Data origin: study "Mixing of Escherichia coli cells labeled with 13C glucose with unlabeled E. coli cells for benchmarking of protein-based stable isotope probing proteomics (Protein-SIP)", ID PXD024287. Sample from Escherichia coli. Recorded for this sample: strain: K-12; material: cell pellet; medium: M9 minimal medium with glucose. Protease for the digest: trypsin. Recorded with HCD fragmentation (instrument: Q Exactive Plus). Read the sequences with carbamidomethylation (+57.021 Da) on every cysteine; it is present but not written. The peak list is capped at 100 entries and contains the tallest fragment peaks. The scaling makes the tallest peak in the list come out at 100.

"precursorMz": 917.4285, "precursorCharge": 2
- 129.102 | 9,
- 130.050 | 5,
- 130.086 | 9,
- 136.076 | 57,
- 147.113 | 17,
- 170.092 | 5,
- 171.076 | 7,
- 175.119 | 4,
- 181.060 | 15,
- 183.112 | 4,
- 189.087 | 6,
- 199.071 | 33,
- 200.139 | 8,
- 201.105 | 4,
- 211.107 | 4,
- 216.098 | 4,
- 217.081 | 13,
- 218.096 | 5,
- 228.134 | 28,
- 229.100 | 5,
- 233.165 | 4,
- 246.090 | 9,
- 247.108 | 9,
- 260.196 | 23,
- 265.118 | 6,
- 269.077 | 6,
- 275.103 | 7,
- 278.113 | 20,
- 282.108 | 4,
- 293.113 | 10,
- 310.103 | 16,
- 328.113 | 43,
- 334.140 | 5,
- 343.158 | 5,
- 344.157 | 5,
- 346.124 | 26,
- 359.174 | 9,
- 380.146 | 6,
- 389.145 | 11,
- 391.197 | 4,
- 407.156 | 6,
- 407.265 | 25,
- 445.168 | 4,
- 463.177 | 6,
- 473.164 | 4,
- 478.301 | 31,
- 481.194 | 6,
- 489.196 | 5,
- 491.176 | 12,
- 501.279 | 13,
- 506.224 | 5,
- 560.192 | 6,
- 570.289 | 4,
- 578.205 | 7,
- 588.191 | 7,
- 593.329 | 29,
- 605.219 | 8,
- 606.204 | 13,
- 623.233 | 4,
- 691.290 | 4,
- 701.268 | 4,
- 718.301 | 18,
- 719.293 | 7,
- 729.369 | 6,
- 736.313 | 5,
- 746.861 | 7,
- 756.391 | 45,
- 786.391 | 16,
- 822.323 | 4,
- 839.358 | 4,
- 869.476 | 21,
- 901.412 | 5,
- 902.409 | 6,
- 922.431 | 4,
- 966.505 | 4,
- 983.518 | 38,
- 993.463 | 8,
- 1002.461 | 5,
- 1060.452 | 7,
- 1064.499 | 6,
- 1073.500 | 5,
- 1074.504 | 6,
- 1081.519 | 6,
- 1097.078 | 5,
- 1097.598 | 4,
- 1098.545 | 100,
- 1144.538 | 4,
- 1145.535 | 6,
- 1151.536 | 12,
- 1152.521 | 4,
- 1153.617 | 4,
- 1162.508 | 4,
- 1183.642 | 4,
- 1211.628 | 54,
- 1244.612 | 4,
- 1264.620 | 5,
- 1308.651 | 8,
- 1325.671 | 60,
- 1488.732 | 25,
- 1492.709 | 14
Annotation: 129.102: y1-H2O, 130.086: y1-NH3, 136.076: Y immonium, 147.113: y1, 189.087: a2, 199.071: b2-H2O, 217.081: b2, 260.196: y2, 265.118: internal EY-CO, 275.103: internal EY-H2O, 278.113: internal YN, 293.113: internal EY, 328.113: b3-H2O, 334.140: internal DAF, 343.158: internal NLD, 346.124: b3, 380.146: internal SEY, 389.145: internal EYN-H2O, 391.197: internal YNL, 407.156: internal EYN, 407.265: y3, 478.301: y4, 491.176: b4-H2O, 506.224: internal YNLD, 593.329: y5, 605.219: b5-H2O, 606.204: b5-NH3, 623.233: b5, 718.301: b6-H2O, 719.293: b6-NH3, 736.313: b6, 756.391: y6, 869.476: y7, 983.518: y8, 1060.452: b9-H2O, 1081.519: y9-NH3, 1098.545: y9, 1211.628: y10, 1308.651: y11-NH3, 1325.671: y11, 1488.732: y12
Best match: ESEYNLDNLYDAFLK
Confidence: 0.99
Elemental formula: C83H120N18O29
Error: -2.4 ppm
Backbone bonds with an ion: 13 of 14
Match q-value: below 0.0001
Source protein: 2-isopropylmalate synthase (leuA, Q8X9Z8)
Protein positions: 348-362
Precursor neutral mass: 1832.842 Da
Probably mixed in: LNIPMLSAAMDTVTEAR, charge 2, m/z 916.97; its peaks: 175.119: y1, 228.134: b2, 922.431: y8, 993.463: y9, 1064.499: y10, 1151.536: y11, 1264.620: y12, 1492.709: y14